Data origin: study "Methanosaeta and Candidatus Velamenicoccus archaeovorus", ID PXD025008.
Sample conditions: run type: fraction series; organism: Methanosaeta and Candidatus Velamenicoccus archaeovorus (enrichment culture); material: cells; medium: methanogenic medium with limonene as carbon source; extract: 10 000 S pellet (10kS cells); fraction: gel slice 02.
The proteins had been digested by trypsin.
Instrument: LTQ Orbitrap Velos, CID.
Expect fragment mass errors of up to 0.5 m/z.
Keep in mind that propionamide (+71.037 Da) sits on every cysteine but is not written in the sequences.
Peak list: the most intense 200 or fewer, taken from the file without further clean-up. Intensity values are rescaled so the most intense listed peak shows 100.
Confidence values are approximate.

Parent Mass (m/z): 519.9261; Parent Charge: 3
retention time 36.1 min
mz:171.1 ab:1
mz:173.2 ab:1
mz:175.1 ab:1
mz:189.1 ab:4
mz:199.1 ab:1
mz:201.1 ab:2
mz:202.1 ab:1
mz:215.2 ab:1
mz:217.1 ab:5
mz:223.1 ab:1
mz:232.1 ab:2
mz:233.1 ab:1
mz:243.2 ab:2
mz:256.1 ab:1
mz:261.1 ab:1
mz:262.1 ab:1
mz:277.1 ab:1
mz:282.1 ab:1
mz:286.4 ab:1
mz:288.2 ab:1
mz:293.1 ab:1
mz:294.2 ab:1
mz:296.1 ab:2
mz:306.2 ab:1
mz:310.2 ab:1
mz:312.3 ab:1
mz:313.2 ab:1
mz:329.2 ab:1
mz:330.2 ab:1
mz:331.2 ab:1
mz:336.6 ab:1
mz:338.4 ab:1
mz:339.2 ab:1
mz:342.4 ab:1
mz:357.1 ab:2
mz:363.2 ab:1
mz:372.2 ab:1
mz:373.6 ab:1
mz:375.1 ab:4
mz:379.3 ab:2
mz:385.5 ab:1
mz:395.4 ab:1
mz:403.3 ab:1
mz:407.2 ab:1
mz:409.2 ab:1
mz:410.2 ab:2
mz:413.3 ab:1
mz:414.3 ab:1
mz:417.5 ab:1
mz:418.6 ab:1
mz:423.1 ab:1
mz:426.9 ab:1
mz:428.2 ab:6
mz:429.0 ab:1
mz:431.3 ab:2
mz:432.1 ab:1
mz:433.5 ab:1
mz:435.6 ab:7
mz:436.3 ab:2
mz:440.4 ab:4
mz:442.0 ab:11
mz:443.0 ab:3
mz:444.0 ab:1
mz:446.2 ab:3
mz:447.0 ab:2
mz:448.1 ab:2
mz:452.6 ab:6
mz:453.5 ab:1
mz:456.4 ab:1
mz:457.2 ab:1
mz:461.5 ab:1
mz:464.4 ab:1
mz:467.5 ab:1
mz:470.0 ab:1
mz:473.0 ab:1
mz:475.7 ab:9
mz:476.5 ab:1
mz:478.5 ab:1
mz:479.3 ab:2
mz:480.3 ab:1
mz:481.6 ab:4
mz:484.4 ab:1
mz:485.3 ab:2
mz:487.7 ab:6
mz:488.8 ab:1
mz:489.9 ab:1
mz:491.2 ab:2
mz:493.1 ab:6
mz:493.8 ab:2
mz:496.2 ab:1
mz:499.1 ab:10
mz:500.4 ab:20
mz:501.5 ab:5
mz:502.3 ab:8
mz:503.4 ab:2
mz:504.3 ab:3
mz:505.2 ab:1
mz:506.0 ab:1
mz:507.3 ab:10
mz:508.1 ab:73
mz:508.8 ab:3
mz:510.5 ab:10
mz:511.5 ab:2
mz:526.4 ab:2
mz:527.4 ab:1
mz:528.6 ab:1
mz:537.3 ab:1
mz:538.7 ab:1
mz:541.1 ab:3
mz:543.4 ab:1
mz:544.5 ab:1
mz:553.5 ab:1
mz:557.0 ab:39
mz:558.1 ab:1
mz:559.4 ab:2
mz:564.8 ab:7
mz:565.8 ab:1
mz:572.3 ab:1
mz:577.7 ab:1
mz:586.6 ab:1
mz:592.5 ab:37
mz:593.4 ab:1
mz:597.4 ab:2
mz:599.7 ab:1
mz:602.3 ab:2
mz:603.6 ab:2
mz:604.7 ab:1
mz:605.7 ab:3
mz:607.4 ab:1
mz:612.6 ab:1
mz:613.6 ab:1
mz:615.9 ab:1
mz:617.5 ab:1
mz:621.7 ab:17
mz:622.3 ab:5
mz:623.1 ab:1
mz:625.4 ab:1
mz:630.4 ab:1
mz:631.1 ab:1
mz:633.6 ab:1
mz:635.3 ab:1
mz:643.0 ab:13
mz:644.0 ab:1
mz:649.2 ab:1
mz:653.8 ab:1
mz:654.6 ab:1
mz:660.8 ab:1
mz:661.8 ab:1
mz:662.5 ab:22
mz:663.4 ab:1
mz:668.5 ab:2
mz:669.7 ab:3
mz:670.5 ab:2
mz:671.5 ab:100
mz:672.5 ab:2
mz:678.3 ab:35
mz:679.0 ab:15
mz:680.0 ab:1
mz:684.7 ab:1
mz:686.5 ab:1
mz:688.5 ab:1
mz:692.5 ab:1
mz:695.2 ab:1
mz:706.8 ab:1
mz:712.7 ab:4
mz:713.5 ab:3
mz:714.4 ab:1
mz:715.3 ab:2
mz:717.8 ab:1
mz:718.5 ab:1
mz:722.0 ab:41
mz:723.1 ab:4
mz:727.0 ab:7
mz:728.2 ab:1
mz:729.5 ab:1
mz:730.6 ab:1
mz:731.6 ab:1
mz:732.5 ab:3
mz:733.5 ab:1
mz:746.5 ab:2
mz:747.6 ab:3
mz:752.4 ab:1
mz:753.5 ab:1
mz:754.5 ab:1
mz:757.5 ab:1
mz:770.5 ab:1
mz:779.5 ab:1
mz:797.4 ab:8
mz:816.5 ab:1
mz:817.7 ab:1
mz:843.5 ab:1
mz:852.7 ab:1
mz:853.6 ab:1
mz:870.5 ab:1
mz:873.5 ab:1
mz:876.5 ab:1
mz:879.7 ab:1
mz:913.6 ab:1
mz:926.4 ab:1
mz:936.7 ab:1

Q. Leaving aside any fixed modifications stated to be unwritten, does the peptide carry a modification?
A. Negative.

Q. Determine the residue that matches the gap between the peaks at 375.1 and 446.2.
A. The peaks are 71.1 apart, matching alanine (A) with residue mass 71.0.

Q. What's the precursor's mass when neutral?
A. It comes to 1556.756 Da, via (m/z − 1.00728) × 3.

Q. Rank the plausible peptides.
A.
- DTGTALEINAHPYR (firm, 99%)

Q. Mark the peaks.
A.
189.1	a2
217.1	b2
357.1	b4-H2O
375.1	b4
428.2	b5-H2O
429.0	b5-H2O 13C
442.0	y12-H2O+++
446.2	b5
475.7	y13-H2O+++
500.4	y8++
557.0	y9++
559.4	b6
592.5	y10++
643.0	y11++
662.5	y12-H2O++
671.5	y12++
722.0	y13++

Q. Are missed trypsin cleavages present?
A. No.